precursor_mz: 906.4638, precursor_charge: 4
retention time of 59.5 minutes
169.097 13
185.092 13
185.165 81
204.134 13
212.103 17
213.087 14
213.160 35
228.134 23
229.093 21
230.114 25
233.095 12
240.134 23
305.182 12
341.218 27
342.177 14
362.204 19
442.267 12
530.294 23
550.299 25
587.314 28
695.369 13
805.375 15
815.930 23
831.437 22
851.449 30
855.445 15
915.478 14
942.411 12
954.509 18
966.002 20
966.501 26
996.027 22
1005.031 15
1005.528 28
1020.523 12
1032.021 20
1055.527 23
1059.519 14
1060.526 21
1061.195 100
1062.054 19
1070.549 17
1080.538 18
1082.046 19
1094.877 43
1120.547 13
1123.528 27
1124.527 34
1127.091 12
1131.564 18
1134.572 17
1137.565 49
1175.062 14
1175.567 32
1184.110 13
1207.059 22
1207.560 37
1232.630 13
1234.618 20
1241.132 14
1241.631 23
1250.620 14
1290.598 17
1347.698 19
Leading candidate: LVQTPLTDRC[Carbamidomethyl]YLTMTQALESRLGGSPFGPAGTGK
Posterior probability: 90%
Precursor error: -0.6 ppm
Cleavages seen: 14 of 33
From protein: Dynein heavy chain, cytoplasmic (Dhc64C, P37276)
Organism: Drosophila melanogaster
Stretches of unproven order: L1-V2, P5-L12, T13-M14, L18-S25, P26-F27, P29-A30, G33-K34
What each peak is: 169.10 -> int PA, 185.09 -> int SP, 185.17 -> a2, 204.13 -> y2, 212.10 -> int QT-H2O, 213.16 -> b2, 228.13 -> int VQ, 230.11 -> int QT, 233.10 -> int TM, 305.18 -> y3, 341.22 -> b3, 362.20 -> y4, 442.27 -> b4, 530.29 -> y6, 587.31 -> y7, 815.93 -> y17++, 831.44 -> y9, 851.45 -> y18++, 915.48 -> y19++, 966.00 -> y20++, 966.50 -> y20++ isotope, 1061.20 -> y30+++, 1082.05 -> y22++, 1094.88 -> y31+++, 1137.57 -> y32+++

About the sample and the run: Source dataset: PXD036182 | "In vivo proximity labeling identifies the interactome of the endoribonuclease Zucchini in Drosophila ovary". Sample species: Drosophila melanogaster. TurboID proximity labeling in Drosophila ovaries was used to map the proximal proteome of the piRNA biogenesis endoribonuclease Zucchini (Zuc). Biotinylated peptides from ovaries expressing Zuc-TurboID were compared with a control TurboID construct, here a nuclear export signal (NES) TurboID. Sample details: material: ovary; genotype: transgenic Zucchini-TurboID; treatment: bait: Zucchini-TurboID; extract: streptavidin-enriched biotinylated peptides. The digestion used trypsin. The instrument was Orbitrap Eclipse, and the fragmentation method was HCD.